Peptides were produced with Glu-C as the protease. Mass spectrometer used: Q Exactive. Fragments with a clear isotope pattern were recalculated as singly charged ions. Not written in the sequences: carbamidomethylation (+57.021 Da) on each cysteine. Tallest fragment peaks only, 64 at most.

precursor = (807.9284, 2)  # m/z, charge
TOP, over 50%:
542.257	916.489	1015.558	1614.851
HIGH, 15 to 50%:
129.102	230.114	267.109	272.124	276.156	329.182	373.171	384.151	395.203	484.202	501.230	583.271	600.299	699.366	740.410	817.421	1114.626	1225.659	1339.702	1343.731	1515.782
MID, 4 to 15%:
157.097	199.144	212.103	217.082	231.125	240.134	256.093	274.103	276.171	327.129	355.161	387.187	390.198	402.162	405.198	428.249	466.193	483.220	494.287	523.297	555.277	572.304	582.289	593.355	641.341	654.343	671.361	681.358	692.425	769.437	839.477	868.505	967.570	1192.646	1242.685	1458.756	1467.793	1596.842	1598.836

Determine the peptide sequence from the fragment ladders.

The precursor ion (m/z 807.9284, charge 2+) has a neutral mass of 1613.842 Da.

The y ladder begins at 19.018 (water plus a proton) and is read from the C-terminus:
y2 276.156: +257.138 = perhaps E + K, or R + T (order unknown)
y3 405.198: +129.042 = E
y4 542.257: +137.059 = H
y6 817.421: +275.164 = perhaps F + K (order unknown)
y7 916.489: +99.068 = V
y8 1015.558: +99.069 = V
y9 1114.626: +99.068 = V
y10 1242.685: +128.059 = Q
y11 1343.731: +101.046 = T
y12 1458.756: +115.025 = D
y13 1515.782: +57.026 = G
Delta (MH+ - last y): 99.07 = V

b ions, from the N-terminus, starting at a proton (1.007):
b(n) 157.097: +156.090 = perhaps R, or G + V (order unknown)
b(n) 272.124: +115.027 = D
b(n) 373.171: +101.047 = T
b(n) 501.230: +128.059 = Q
b(n) 600.299: +99.069 = V
b(n) 699.366: +99.067 = V
b(n) 1339.702: +640.336 = an unresolved gap
b(n) 1467.793: +128.091 = K
Interval from the last b ion to the full peptide (MH+ less H2O): 129.05 = E

Result: VGDTQVVV{275.164}HEKE, incomplete where a mass is shown.

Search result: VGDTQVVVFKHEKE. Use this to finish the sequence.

FK weighs 275.163, for the gap of 275.164.
The peptide's calculated mass is 1613.841 Da.

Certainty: 99%
Matched peaks: 1614.851 (p+) | 1015.558 (y8+) | 542.257 (y4+) | 916.489 (y7+) | 1114.626 (y9+) | 817.421 (y6+) | 1339.702 (b12+) | 501.230 (b5+) | 600.299 (b6+) | 276.156 (y2+) | 230.114 (TQ internal) | 1343.731 (y11+) | 129.102 (a2+) | 272.124 (b3+) | 395.203 (KHE internal) | 373.171 (b4+) | 484.202 (b5-NH3+) | 329.182 (TQV internal) | 699.366 (b7+) | 267.109 (HE internal) | 583.271 (b6-NH3+) | 1225.659 (y10-NH3+) | 1515.782 (y13+) | 1467.793 (b13+) | 355.161 (b4-H2O+) | 402.162 (GDTQ internal) | 483.220 (b5-H2O+) | 405.198 (y3+) | 1192.646 (b11-H2O+) | 256.093 (GDT-H2O internal) | 1242.685 (y10+) | 428.249 (TQVV internal) | 274.103 (GDT internal) | 157.097 (b2+) | 217.082 (DT internal) | 212.103 (TQ-H2O internal) | 1458.756 (y12+) | 387.187 (y3-H2O+) | 572.304 (a6+) | 523.297 (KHEK internal) | 582.289 (b6-H2O+) | 276.171 (FK internal) | 681.358 (b7-H2O+) | 199.144 (VV internal)